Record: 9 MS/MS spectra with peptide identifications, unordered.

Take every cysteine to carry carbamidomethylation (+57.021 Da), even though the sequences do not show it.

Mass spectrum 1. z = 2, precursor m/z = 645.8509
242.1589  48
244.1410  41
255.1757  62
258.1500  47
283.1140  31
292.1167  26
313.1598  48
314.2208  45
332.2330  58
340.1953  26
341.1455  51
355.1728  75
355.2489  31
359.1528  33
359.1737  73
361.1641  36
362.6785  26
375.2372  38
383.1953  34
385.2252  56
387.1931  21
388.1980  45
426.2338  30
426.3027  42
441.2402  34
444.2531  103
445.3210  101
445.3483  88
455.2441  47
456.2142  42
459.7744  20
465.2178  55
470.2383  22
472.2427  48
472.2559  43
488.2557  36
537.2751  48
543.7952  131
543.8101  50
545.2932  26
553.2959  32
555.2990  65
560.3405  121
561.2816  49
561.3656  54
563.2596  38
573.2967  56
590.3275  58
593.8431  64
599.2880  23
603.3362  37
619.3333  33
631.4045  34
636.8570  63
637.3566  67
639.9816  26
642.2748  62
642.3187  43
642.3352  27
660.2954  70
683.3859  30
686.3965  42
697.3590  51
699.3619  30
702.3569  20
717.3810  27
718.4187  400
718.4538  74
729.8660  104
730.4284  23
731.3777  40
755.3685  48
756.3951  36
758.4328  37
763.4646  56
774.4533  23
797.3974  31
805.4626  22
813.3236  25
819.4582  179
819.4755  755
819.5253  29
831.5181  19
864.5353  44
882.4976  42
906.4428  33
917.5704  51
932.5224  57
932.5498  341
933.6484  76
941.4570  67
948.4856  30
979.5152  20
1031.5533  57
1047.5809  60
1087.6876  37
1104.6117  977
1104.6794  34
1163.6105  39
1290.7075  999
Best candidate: SVGDLTSADLKGK (near certain)
Assignments: 332.2330 y3, 445.3210 y4, 560.3405 y5, 718.4187 y7, 819.4582 y8, 932.5498 y9, 1047.5809 y10, 1104.6117 y11, 359.1528 b4, 472.2427 b5, 573.2967 b6, 731.3777 b8, 314.2208 y3-H2O, 543.7952 y11-H2O++, 341.1455 b4-H2O, 642.3187 b7-H2O, 941.4570 b10-H2O, 444.2531 a5, 636.8570 precursor-H2O++, 1290.7075 precursor, 387.1931 internal GDLT, 637.3566 precursor-H2O++ iso1

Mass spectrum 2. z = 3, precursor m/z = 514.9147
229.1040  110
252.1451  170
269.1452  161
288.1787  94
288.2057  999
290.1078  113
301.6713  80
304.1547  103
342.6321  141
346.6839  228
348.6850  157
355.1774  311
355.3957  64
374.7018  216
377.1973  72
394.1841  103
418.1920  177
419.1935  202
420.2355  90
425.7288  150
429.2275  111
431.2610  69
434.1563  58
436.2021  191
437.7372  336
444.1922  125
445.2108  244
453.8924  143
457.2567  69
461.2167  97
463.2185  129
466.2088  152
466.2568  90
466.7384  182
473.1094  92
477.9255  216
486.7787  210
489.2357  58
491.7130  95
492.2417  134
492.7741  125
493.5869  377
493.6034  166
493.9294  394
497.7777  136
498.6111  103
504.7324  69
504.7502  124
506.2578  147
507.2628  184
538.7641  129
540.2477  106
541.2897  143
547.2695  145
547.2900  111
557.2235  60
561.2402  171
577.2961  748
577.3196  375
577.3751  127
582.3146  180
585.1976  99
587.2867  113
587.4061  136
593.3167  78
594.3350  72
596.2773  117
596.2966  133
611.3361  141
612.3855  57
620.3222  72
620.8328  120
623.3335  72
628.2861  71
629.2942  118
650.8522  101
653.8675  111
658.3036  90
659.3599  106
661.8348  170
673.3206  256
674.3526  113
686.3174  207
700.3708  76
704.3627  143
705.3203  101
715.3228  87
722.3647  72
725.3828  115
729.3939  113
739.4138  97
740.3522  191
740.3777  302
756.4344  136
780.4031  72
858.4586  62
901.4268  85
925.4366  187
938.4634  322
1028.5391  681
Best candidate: RM[+15.9949]DKAGQYSSDLR (very likely)
Assignments: 288.2057 y2, 577.2961 y5, 740.3522 y6, 925.4366 y8, 463.2185 y8++, 547.2695 b4, 658.3036 b6-NH3, 493.5869 precursor-CH4SO+++

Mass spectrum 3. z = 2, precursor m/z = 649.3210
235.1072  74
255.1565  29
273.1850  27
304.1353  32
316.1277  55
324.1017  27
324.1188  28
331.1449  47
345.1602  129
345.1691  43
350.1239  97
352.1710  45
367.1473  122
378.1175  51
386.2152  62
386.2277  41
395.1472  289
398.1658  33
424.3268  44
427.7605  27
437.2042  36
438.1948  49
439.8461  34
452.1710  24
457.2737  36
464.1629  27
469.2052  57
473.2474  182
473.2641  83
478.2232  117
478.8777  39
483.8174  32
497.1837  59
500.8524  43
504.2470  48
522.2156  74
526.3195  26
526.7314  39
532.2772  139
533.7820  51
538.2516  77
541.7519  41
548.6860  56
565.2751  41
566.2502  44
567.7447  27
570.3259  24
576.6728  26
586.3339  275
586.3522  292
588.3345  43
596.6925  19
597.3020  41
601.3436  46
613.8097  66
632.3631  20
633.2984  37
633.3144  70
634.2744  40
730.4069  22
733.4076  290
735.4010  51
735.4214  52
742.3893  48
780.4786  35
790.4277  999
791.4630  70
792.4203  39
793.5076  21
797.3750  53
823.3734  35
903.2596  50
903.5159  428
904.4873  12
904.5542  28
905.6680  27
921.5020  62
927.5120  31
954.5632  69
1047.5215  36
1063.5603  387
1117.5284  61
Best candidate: AYCLGFLSNPR (near certain)
Assignments: 386.2152 y3, 473.2474 y4, 586.3339 y5, 733.4076 y6, 790.4277 y7, 903.5159 y8, 1063.5603 y9, 532.2772 y9++, 613.8097 y10++, 235.1072 b2, 395.1472 b3, 367.1473 a3, 331.1449 internal CLG

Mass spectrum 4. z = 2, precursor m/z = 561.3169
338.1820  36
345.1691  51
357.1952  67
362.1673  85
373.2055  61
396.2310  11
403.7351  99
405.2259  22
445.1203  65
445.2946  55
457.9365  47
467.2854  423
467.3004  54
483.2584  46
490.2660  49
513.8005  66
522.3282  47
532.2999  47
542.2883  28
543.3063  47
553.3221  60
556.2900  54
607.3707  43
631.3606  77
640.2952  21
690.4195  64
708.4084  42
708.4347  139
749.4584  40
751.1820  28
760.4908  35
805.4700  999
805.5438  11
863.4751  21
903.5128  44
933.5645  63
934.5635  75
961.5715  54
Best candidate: STKPTYVAVR (very likely)
Assignments: 708.4084 y6, 805.4700 y7, 933.5645 y8, 467.2854 y8++, 396.2310 b4-H2O, 490.2660 internal KPTY, 934.5635 y8 iso1

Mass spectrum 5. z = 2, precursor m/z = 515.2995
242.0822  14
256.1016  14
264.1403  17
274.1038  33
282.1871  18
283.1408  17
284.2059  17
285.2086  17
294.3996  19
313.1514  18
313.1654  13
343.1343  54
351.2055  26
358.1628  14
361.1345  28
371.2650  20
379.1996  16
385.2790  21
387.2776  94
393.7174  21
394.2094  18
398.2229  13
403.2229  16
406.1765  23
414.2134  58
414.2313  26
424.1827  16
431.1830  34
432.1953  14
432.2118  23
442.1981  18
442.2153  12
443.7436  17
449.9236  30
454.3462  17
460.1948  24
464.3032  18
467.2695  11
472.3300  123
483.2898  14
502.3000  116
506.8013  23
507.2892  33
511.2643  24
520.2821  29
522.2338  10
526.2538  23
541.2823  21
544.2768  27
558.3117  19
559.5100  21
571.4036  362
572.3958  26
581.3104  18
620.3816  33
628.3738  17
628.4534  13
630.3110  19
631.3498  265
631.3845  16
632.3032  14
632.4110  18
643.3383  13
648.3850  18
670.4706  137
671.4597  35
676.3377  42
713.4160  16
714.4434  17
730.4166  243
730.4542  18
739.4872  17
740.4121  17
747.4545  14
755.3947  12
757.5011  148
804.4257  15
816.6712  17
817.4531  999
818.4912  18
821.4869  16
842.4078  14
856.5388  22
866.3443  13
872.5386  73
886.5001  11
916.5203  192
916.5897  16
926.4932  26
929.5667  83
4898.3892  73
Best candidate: LVSVEDIVR (near certain)
Assignments: 387.2776 y3, 502.3000 y4, 631.3498 y5, 730.4166 y6, 817.4531 y7, 916.5203 y8, 643.3383 b6, 282.1871 b3-H2O, 506.8013 precursor-NH3++, 358.1628 internal EDI, 431.1830 internal SVED

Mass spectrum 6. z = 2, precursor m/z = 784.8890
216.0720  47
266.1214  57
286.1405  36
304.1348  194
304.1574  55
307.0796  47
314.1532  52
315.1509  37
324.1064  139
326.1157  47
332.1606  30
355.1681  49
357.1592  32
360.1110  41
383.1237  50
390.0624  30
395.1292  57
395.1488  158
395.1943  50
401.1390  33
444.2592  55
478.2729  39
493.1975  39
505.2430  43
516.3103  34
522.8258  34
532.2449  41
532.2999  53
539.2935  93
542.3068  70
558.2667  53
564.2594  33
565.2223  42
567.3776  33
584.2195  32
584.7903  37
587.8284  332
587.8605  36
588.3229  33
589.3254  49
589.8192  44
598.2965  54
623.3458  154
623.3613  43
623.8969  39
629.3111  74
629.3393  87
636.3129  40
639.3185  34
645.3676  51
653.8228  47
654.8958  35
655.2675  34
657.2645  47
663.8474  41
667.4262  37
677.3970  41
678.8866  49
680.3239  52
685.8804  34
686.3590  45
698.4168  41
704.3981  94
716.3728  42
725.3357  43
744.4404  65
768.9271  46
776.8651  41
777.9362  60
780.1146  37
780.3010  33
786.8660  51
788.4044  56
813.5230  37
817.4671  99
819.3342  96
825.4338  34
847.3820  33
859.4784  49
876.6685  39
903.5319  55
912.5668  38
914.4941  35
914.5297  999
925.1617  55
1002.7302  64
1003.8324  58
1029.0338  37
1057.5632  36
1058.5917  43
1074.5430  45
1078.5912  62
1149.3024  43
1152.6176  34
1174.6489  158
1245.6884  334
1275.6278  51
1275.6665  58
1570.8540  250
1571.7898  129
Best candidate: YCAPYPIDMAIVR (very likely)
Assignments: 817.4671 y7, 914.5297 y8, 1174.6489 y10, 587.8284 y10++, 1245.6884 y11, 623.3458 y11++, 324.1064 b2, 395.1488 b3, 655.2675 b5

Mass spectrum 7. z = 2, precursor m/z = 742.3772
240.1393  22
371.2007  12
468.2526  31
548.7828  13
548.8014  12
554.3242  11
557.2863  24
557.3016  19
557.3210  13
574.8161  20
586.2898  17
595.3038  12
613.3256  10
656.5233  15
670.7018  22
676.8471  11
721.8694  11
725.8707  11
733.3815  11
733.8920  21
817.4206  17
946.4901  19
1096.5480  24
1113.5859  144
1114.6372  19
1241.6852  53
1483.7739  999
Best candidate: [+42.0106]-AEKPAQEQEQKR (very likely)
Assignments: 817.4206 y6, 1113.5859 y9, 557.2863 y9++, 468.2526 b4, 1096.5480 y9-NH3, 548.7828 y9-NH3++, 676.8471 y11-H2O++, 733.3815 precursor-H2O++

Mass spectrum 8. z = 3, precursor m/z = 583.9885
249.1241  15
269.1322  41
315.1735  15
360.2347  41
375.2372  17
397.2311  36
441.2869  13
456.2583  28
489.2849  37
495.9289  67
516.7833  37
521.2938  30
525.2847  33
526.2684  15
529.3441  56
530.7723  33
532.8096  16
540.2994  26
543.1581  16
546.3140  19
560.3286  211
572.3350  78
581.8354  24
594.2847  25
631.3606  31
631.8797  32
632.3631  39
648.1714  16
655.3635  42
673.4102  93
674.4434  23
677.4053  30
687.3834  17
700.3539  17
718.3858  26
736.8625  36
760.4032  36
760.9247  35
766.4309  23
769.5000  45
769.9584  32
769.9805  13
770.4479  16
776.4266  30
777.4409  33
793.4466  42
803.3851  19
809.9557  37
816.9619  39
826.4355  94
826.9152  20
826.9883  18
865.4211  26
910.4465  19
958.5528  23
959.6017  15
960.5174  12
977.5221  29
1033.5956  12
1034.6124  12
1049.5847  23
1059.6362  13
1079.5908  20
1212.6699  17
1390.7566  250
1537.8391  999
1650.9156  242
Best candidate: VIFERFPSTLANLSR (very likely)
Assignments: 375.2372 y3, 489.2849 y4, 560.3286 y5, 673.4102 y6, 958.5528 y9, 1390.7566 y12, 1537.8391 y13, 1650.9156 y14, 360.2347 b3, 631.3606 b11++, 687.3834 y12-NH3++, 760.4032 y13-H2O++, 816.9619 y14-H2O++, 315.1735 internal NLS, 546.3140 internal IFER

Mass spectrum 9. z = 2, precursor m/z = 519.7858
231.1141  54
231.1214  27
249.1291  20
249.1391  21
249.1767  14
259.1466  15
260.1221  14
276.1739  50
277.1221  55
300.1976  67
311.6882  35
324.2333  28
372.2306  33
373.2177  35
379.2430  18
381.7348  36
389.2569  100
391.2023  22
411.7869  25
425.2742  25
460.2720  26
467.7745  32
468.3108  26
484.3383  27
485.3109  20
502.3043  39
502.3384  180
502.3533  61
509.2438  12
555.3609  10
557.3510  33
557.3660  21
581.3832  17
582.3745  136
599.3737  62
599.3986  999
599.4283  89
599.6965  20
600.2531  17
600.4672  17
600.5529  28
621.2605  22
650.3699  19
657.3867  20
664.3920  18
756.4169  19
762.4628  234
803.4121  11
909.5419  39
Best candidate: EFYPLLTR (near certain)
Assignments: 276.1739 y2, 389.2569 y3, 502.3384 y4, 599.3986 y5, 762.4628 y6, 381.7348 y6++, 909.5419 y7, 277.1221 b2, 259.1466 y2-NH3, 372.2306 y3-NH3, 485.3109 y4-NH3, 581.3832 y5-H2O, 582.3745 y5-NH3, 373.2177 y6-NH3++, 249.1291 a2, 324.2333 internal PLL

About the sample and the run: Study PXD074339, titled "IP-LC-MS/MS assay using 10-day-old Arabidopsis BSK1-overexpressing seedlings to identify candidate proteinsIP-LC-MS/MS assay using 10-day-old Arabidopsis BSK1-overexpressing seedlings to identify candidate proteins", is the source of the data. The biological source of the sample is Arabidopsis thaliana. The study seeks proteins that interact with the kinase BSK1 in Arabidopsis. Seedling proteins extracted in sucrose/Tris buffer, anti-GFP magnetic bead immunoprecipitation, DTT reduction, iodoacetamide alkylation, trypsin digestion; Easy-nLC 1200 coupled to timsTOF Pro LC-MS/MS. Conditions of this sample: material: seedlings; time: 10 days; extract: anti-GFP immunoprecipitation. Proteolysis: trypsin. How were the spectra acquired? On timsTOF Pro, using CID.